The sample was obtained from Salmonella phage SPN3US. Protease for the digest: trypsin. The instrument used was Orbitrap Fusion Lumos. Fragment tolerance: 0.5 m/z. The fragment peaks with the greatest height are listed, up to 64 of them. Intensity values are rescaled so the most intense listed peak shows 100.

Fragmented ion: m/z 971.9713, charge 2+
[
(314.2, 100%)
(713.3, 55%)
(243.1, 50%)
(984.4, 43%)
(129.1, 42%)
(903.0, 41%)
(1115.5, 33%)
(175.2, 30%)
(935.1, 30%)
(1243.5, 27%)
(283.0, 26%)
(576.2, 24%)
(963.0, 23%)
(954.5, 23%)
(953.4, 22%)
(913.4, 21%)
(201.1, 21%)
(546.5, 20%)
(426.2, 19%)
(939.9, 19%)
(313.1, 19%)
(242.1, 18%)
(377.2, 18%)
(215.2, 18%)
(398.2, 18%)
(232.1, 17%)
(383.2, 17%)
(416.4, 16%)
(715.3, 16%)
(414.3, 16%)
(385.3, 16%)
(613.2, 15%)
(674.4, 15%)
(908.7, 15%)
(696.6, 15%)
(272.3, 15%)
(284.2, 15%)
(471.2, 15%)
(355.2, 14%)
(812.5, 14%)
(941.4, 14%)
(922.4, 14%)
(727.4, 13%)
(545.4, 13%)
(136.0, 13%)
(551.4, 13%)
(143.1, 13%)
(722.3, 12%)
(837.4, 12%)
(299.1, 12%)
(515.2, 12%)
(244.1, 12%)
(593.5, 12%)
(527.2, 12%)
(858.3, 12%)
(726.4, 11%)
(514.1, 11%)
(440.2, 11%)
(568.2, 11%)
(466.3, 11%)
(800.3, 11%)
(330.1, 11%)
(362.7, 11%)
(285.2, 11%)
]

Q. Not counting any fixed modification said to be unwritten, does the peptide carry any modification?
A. No.

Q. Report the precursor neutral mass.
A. First m/z − 1.00728, then × 2: 1941.928 Da.

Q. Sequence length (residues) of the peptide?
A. Residue count: 19.

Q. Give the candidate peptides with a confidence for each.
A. IEAVTGEGAMATVHAQSDR (99%)

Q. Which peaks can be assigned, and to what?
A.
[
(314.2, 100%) [b(3)]
(713.3, 55%) [y(6)]
(243.1, 50%) [b(2)]
(984.4, 43%) [y(9)]
(129.1, 42%) [?]
(903.0, 41%) [?]
(1115.5, 33%) [y(10)]
(175.2, 30%) [y(1)]
(935.1, 30%) [?]
(1243.5, 27%) [y(12)]
(283.0, 26%) [?]
(576.2, 24%) [y(5)]
(963.0, 23%) [precursor-18^2]
(954.5, 23%) [?]
(953.4, 22%) [?]
(913.4, 21%) [y(8)]
(201.1, 21%) [?]
(546.5, 20%) [?]
(426.2, 19%) [?]
(939.9, 19%) [?]
(313.1, 19%) [?]
(242.1, 18%) [?]
(377.2, 18%) [y(3)]
(215.2, 18%) [a(2)]
(398.2, 18%) [?]
(232.1, 17%) [?]
(383.2, 17%) [?]
(416.4, 16%) [?]
(715.3, 16%) [y(14)^2]
(414.3, 16%) [?]
(385.3, 16%) [a(4)]
(613.2, 15%) [?]
(674.4, 15%) [?]
(908.7, 15%) [?]
(696.6, 15%) [?]
(272.3, 15%) [?]
(284.2, 15%) [?]
(471.2, 15%) [?]
(355.2, 14%) [?]
(812.5, 14%) [y(7)]
(941.4, 14%) [b(10)-18]
(922.4, 14%) [?]
(727.4, 13%) [?]
(545.4, 13%) [?]
(136.0, 13%) [?]
(551.4, 13%) [?]
(143.1, 13%) [?]
(722.3, 12%) [?]
(837.4, 12%) [?]
(299.1, 12%) [?]
(515.2, 12%) [?]
(244.1, 12%) [?]
(593.5, 12%) [?]
(527.2, 12%) [?]
(858.3, 12%) [?]
(726.4, 11%) [?]
(514.1, 11%) [b(5)]
(440.2, 11%) [?]
(568.2, 11%) [?]
(466.3, 11%) [?]
(800.3, 11%) [?]
(330.1, 11%) [?]
(362.7, 11%) [?]
(285.2, 11%) [?]
]

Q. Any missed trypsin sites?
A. The peptide contains none.

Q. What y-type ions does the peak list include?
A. y1, y3, y5, y6, y7, y8, y9, y10, y12 and y14.